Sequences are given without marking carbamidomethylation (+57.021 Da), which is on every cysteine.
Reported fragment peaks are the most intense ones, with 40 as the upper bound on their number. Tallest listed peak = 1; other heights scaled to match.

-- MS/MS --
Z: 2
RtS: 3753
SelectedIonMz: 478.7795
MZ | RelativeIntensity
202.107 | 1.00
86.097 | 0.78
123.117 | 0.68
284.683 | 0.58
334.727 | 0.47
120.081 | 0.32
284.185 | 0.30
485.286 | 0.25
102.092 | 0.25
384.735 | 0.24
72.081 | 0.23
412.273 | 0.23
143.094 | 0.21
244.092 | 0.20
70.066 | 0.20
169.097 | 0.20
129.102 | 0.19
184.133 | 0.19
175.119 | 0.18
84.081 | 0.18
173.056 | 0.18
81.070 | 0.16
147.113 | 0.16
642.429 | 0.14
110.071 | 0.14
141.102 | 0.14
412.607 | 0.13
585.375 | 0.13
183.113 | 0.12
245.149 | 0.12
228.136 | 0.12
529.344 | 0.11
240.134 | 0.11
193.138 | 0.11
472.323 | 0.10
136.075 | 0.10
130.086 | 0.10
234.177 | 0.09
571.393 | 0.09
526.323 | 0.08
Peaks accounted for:
mz,ion
175.119,y1 +R
472.323,y4 +LLA
571.393,y5 +V
642.429,y6 +A
173.056,b2 +DG
244.092,b3 +A
72.081,imm V
86.097,imm L/I
Top candidate: DGAAAVLLAR - 0.90
Monoisotopic mass: 955.5451 Da | Backbone bonds with an ion: 6 of 9 | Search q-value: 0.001 | Specificity: one end was not made by the enzyme | Order not shown by the fragments: D1-G2, L7-A9

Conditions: The sample was taken from Mus musculus. Protease: trypsin. Fragmentation by HCD.